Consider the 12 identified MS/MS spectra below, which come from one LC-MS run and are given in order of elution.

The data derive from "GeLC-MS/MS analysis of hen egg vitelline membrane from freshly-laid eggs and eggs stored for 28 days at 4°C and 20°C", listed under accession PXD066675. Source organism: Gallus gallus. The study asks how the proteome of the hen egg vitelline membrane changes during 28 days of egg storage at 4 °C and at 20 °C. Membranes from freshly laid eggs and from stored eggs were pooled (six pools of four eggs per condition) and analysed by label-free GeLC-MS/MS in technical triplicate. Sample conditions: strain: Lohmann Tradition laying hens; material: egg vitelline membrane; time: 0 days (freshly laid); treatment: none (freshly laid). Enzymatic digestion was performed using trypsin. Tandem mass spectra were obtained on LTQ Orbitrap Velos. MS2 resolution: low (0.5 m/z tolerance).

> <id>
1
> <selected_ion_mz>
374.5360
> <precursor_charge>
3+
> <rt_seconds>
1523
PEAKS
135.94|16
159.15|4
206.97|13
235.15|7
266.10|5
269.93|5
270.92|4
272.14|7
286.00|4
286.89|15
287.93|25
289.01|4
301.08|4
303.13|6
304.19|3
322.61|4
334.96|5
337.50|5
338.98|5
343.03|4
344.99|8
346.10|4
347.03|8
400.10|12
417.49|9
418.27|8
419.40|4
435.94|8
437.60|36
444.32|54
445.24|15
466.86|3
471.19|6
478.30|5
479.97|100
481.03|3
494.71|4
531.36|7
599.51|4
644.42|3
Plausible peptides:
#1 YANELLDRK	99%
What each peak is: 531.36 is y4 | 644.42 is y5 | 444.32 is y7^2 | 479.97 is y8^2 | 235.15 is b2 | 478.30 is b4

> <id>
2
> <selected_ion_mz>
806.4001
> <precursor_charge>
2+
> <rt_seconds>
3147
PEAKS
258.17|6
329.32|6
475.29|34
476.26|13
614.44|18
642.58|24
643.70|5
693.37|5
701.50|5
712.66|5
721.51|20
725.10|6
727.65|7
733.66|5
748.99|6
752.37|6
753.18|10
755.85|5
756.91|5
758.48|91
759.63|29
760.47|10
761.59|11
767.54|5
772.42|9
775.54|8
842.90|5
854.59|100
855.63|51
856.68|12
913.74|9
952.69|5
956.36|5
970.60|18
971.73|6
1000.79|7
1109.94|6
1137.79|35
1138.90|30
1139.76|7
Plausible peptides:
#1 VRLC[+57.0215]LPDGPEPC[+57.0215]AK	90%
What each peak is: 475.29 is y4 | 701.50 is y6 | 758.48 is y7 | 970.60 is y9 | 642.58 is b5 | 854.59 is b7 | 1137.79 is b10 | 952.69 is y9-H2O | 721.51 is b6-H2O | 614.44 is a5 | 476.26 is y4+i | 643.70 is b5+i | 759.63 is y7+i | 855.63 is b7+i | 971.73 is y9+i | 1138.90 is b10+i

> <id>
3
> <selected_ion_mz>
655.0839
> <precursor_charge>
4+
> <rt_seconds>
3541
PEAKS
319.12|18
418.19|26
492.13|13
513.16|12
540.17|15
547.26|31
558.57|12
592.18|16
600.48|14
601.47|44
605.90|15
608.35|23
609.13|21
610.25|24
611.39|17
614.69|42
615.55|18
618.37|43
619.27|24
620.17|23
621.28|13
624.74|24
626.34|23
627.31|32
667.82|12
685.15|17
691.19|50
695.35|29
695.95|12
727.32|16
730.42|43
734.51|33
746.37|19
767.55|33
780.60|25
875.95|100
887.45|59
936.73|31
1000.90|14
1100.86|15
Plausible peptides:
#1 ELKIVEGEC[+57.0215]GLTGKEEVQAEVGSR	90%
What each peak is: 319.12 is y3 | 418.19 is y4 | 547.26 is y5 | 618.37 is y6 | 746.37 is y7 | 780.60 is y15^2 | 558.57 is b10^2 | 614.69 is b11^2 | 936.73 is b17^2 | 624.74 is b17^3 | 1000.90 is b18^2 | 691.19 is b19^3 | 1100.86 is b20^2 | 695.35 is y13^2 or b6-NH3

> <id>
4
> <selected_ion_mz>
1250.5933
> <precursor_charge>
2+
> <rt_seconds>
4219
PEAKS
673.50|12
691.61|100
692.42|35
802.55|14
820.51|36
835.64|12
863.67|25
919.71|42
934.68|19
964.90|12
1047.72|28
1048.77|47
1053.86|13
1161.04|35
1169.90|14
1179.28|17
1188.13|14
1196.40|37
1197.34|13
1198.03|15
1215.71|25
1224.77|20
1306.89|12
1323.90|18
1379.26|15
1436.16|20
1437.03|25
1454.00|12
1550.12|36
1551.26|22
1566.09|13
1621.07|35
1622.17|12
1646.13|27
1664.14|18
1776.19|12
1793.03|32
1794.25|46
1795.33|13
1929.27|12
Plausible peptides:
#1 QFC[+57.0215]HSGYANGFALKVEPSQFGR	90%
What each peak is: 691.61 is y6 | 820.51 is y7 | 919.71 is y8 | 1161.04 is y10 | 1436.16 is y13 | 1550.12 is y14 | 1621.07 is y15 | 964.90 is y18^2 | 1454.00 is b13 | 673.50 is y6-H2O | 863.67 is b7-NH3 | 934.68 is b8-NH3 | 1048.77 is b9-NH3 | 1664.14 is b15-NH3 | 1793.03 is b16-NH3 | 1047.72 is y9 or b9-H2O | 692.42 is y6+i | 1551.26 is y14+i | 1622.17 is y15+i

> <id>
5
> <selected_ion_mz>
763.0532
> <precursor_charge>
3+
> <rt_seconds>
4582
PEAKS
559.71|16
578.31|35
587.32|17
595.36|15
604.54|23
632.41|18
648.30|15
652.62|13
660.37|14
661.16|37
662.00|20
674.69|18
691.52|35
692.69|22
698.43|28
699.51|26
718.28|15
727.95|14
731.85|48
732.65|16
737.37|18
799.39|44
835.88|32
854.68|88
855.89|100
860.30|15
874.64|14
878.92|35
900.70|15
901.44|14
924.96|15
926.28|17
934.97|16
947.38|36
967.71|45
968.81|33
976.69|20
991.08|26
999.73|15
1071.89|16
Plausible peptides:
#1 SGYSHSETSLSAIIYLSTKDK	90%
What each peak is: 578.31 is y5 | 691.52 is y6 | 854.68 is y7 | 967.71 is y8 | 878.92 is y16^2 | 947.38 is y17^2 | 604.54 is b12^2 | 661.16 is b13^2 | 855.89 is b16^2 | 968.81 is y8+i

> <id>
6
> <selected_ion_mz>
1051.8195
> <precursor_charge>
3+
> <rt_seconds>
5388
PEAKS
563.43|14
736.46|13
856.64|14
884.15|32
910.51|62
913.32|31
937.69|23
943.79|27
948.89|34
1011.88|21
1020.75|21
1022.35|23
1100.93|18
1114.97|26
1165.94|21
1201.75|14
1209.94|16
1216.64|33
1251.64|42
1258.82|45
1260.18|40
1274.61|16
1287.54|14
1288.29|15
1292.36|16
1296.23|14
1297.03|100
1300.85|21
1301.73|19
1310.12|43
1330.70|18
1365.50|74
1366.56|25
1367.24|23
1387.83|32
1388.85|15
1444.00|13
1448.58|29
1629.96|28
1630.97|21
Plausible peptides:
#1 YYVHC[+57.0215]TTEGYIHGENAGSC[+57.0215]FATVLYLK	99%
What each peak is: 736.46 is y6 | 1201.75 is y10 | 1258.82 is y11 | 1444.00 is y13 | 1629.96 is y15 | 884.15 is y16^2 | 1022.35 is y18^2 | 1165.94 is y21^2 | 1296.23 is y23^2 | 910.51 is y24^3 | 563.43 is b4 | 1274.61 is b10 | 1387.83 is b11 | 913.32 is b15^2 | 948.89 is b16^2 | 1020.75 is b18^2 | 1100.93 is b19^2 | 1209.94 is b21^2 | 1260.18 is b22^2 | 1011.88 is b18-H2O^2 | 1300.85 is b23-H2O^2 | 1114.97 is y9 or y20^2 | 1388.85 is b11+i | 1630.97 is y15+i

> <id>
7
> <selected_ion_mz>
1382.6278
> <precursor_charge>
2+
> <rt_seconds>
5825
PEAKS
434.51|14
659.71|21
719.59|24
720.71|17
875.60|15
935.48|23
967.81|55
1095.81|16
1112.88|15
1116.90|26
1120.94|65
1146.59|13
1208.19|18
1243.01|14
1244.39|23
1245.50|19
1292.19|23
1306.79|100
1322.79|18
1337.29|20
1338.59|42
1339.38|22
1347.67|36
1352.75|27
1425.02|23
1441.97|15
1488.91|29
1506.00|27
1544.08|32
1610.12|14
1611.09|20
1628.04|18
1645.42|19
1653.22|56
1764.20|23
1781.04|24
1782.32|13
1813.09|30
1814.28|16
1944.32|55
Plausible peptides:
#1 QFGAEC[+57.0215]KYQFQAWGEC[+57.0215]DLNTALK	90%
What each peak is: 659.71 is y6 | 1120.94 is y10 | 1306.79 is y11 | 1506.00 is y13 | 1653.22 is y14 | 1781.04 is y15 | 1944.32 is y16 | 1116.90 is y18^2 | 1112.88 is b9 | 1488.91 is y13-NH3 | 1764.20 is y15-NH3 | 967.81 is b8-NH3 | 1095.81 is b9-NH3 | 1243.01 is b10-NH3 | 1441.97 is b12-NH3 | 1628.04 is b13-NH3 | 1813.09 is b15-H2O | 1814.28 is b15-H2O+i

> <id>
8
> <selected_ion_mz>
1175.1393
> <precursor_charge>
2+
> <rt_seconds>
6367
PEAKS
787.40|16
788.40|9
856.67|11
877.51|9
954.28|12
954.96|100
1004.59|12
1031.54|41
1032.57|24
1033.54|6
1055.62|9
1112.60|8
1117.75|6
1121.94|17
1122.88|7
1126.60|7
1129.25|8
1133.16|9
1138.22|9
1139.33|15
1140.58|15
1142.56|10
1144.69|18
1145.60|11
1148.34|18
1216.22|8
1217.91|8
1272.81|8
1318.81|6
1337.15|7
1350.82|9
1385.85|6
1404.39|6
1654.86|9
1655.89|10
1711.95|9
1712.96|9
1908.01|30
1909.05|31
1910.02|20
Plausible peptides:
#1 TQLVPVGPATLQLPFPSHYQR	90%
What each peak is: 787.40 is y6 | 1031.54 is y8 | 1144.69 is y9 | 1272.81 is y10 | 1385.85 is y11 | 1654.86 is y14 | 1711.95 is y15 | 856.67 is y15^2 | 1908.01 is y17 | 954.96 is y17^2 | 1318.81 is b13 | 1126.60 is y9-H2O | 788.40 is y6+i | 1032.57 is y8+i | 1145.60 is y9+i | 1655.89 is y14+i | 1712.96 is y15+i | 1909.05 is y17+i

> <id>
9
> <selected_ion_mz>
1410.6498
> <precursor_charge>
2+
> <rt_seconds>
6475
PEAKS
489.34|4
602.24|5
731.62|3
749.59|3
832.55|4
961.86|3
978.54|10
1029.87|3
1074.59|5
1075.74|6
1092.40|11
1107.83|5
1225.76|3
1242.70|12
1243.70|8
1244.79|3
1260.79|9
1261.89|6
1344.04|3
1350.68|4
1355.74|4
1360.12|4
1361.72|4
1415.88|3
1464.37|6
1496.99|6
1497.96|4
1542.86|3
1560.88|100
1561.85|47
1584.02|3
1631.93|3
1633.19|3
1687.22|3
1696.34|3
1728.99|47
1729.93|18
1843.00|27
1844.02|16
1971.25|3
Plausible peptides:
#1 EVDYLETQNPAPPC[+57.0215]VEVDEVLM[+15.9949]EK	90%
What each peak is: 1107.83 is y9 | 1560.88 is y13 | 1631.93 is y14 | 1728.99 is y15 | 749.59 is b6 | 1260.79 is b11 | 1542.86 is y13-H2O | 489.34 is b4-H2O | 832.55 is b7-H2O | 1074.59 is b9-H2O | 1075.74 is b9-NH3 | 1242.70 is b11-H2O | 978.54 is b8 or y8 | 1843.00 is y16 or b16 | 1261.89 is b11+i | 1561.85 is y13+i | 1729.93 is y15+i

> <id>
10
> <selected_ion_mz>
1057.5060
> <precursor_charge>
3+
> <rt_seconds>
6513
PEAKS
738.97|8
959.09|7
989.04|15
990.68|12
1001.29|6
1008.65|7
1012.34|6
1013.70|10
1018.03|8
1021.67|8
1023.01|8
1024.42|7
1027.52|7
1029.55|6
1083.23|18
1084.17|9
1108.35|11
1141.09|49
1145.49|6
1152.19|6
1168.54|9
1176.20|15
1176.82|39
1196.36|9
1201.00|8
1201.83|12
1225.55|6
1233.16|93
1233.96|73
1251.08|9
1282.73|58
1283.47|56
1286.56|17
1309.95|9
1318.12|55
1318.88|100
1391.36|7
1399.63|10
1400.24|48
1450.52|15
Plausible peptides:
#1 IGTTYAVNADSVFELLSYNM[+15.9949]KGSGEASSSR	90%
What each peak is: 738.97 is y14^2 | 1083.23 is y20^2 | 1176.20 is y22^2 | 1233.16 is y23^2 | 1282.73 is y24^2 | 1318.12 is y25^2 | 1399.63 is y26^2 | 1450.52 is y27^2 | 1196.36 is b22^2

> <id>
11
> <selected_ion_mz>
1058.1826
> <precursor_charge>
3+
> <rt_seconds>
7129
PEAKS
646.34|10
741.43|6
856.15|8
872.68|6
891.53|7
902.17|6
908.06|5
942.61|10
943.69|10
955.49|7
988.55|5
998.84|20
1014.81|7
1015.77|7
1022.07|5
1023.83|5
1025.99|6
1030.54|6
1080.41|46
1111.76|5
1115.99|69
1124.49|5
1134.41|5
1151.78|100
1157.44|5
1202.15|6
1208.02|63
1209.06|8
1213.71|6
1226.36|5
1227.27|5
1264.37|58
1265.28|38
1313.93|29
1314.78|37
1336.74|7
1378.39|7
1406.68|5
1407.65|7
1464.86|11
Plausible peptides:
#1 GGMDGEVLLAAYITAAYMERGDTPESTVVR	90%
What each peak is: 856.15 is y15^2 | 891.53 is y16^2 | 998.84 is y18^2 | 1080.41 is y19^2 | 1115.99 is y20^2 | 1208.02 is y22^2 | 1264.37 is y23^2 | 1313.93 is y24^2 | 1378.39 is y25^2 | 646.34 is b7 | 872.68 is b9 | 943.69 is b10 | 1014.81 is b11 | 741.43 is b8-H2O

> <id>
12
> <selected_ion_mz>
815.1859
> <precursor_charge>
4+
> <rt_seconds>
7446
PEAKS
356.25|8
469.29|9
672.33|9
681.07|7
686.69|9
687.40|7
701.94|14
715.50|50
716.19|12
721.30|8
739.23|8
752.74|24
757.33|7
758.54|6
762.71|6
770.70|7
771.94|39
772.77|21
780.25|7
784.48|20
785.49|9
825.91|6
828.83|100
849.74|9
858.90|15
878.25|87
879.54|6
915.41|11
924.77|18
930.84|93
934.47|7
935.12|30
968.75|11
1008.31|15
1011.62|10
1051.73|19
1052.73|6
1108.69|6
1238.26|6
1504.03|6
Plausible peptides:
#1 ILELPFASGDLSM[+15.9949]LVLLPDEVSDLERIEK	90%
What each peak is: 715.50 is y12^2 | 771.94 is y13^2 | 828.83 is y14^2 | 878.25 is y15^2 | 934.47 is y16^2 | 1008.31 is y17^2 | 1051.73 is y18^2 | 739.23 is y19^3 | 930.84 is y25^3 | 1011.62 is y27^3 | 356.25 is b3 | 469.29 is b4 | 784.48 is b7 | 1504.03 is b14 | 752.74 is b14^2 | 858.90 is b16^2 | 915.41 is b17^2 | 849.74 is b16-H2O^2 | 785.49 is b7+i